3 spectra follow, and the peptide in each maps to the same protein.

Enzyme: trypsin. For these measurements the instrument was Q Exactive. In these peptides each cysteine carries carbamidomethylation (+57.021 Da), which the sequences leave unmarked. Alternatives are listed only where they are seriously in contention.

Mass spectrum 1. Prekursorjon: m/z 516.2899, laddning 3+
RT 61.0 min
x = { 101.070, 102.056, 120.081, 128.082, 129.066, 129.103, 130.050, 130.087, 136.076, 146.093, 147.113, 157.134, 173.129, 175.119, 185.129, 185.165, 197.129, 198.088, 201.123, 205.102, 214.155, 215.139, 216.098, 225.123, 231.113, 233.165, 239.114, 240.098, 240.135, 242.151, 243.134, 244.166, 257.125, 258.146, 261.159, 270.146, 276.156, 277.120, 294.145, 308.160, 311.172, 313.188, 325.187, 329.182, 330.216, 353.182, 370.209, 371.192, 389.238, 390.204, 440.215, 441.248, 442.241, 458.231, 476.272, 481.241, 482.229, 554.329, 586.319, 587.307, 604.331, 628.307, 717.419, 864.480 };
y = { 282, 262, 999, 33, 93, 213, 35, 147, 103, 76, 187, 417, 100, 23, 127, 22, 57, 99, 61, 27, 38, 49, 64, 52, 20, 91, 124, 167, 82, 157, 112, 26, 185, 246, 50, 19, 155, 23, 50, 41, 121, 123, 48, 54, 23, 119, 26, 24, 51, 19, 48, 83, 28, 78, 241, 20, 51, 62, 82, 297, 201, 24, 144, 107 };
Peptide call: AIQQLEFIQSIEK (prob. 0.99)
Peak annotations: {"120.081": "immonium F", "157.134": "a2", "587.307": "y5-17", "101.070": "immonium Q", "102.056": "immonium E", "258.146": "y2-18", "476.272": "y4", "129.103": "y1-18", "604.331": "y5", "147.113": "y1", "257.125": "int. QQ", "242.151": "int. IQ", "276.156": "y2", "130.087": "y1-17", "717.419": "y6", "185.129": "b2", "313.188": "b3", "311.172": "int. IQS-18", "353.182": "int. QLE-18", "243.134": "int. LE", "864.480": "y7", "173.129": "int. SI-28", "198.088": "int. QS-18", "233.165": "int. FI-28", "441.248": "b4", "586.319": "y5-18", "216.098": "int. QS", "554.329": "b5", "201.123": "int. SI", "329.182": "int. IQS", "225.123": "int. LE-18", "389.238": "y3", "261.159": "int. FI", "215.139": "int. LE-28", "214.155": "int. IQ-28", "370.209": "int. IQQ", "371.192": "int. QLE", "277.120": "int. EF", "390.204": "int. LEF"}

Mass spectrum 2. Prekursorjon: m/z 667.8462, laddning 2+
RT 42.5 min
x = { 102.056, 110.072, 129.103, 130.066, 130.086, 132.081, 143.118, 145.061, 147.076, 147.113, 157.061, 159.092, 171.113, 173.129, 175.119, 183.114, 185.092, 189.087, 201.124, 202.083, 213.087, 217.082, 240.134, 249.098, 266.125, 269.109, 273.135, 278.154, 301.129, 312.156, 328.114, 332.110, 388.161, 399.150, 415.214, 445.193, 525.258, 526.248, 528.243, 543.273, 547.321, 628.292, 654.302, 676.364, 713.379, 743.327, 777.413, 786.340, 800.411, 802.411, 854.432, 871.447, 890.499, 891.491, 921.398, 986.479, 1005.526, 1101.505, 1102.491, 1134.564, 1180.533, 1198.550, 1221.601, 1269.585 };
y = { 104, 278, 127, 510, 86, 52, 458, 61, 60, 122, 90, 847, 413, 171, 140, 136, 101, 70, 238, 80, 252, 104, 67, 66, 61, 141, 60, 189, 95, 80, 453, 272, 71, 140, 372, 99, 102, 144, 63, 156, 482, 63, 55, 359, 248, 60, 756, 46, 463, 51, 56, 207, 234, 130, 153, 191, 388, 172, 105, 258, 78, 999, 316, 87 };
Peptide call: ISEDLTEGTLTR (prob. 0.99)
Peak annotations: {"777.413": "y7", "547.321": "y5", "1005.526": "y9", "676.364": "y6", "1221.601": "y11", "332.110": "int. SED", "1134.564": "y10", "201.124": "b2", "890.499": "y8", "173.129": "a2", "175.119": "y1", "183.114": "b2-18", "102.056": "immonium E", "445.193": "b4", "312.156": "b3-18"}

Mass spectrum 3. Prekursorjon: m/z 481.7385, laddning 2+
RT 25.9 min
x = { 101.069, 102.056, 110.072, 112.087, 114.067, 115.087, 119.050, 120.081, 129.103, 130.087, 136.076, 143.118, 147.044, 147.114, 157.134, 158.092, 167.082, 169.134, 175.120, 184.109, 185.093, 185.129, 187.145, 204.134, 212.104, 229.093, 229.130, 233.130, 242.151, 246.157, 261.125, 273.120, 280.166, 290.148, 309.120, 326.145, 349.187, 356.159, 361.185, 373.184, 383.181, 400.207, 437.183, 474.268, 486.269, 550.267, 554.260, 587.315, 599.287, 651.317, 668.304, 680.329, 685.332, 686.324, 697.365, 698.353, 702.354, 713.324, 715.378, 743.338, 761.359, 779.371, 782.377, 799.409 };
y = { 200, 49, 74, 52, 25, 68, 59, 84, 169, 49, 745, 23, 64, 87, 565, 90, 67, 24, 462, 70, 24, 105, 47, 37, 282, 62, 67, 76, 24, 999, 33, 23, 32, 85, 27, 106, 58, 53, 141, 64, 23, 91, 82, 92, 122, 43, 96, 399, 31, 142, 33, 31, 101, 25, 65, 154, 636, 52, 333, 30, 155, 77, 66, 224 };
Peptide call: YPNNLDAR (prob. 0.99)
Peak annotations: {"246.157": "y2", "136.076": "immonium Y", "702.354": "y6", "175.120": "y1", "212.104": "int. PN", "799.409": "y7", "361.185": "y3", "326.145": "int. PNN", "685.332": "y6-17", "554.260": "int. PNNLD", "474.268": "y4", "400.207": "y7^2", "158.092": "y1-17", "233.130": "a2", "184.109": "int. PN-28", "229.130": "y2-17", "782.377": "y7-17", "229.093": "int. NN", "112.087": "immonium R-17", "261.125": "b2"}

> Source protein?
Tetratricopeptide repeat protein (HMPREF9195_01450, A0AA87TER6, Treponema medium).

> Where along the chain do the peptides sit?
YPNNLDAR (120-127), AIQQLEFIQSIEK (372-384), ISEDLTEGTLTR (601-612).

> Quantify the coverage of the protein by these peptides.
A total of 33 of 664 residues (5%).